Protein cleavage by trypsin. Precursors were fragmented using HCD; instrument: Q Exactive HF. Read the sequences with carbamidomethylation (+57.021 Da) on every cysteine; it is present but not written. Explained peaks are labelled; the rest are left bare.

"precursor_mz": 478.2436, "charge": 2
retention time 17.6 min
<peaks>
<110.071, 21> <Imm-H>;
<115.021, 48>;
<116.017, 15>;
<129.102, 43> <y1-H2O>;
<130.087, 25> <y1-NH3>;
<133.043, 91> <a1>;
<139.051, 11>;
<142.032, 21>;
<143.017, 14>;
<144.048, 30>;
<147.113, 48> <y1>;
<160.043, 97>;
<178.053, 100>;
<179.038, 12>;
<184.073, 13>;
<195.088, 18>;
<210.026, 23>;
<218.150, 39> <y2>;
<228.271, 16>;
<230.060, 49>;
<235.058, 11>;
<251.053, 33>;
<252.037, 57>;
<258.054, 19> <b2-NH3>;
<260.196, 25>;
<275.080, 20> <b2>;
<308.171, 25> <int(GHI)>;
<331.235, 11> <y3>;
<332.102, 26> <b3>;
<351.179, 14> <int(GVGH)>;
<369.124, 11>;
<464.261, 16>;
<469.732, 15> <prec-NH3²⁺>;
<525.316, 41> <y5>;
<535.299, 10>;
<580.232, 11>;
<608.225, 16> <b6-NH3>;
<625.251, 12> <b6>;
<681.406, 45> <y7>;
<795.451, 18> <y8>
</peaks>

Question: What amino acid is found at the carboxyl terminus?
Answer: K = lysine.

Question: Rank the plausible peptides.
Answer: CNGVGHIAK
Probability: 0.99

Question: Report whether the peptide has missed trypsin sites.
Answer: The peptide contains none.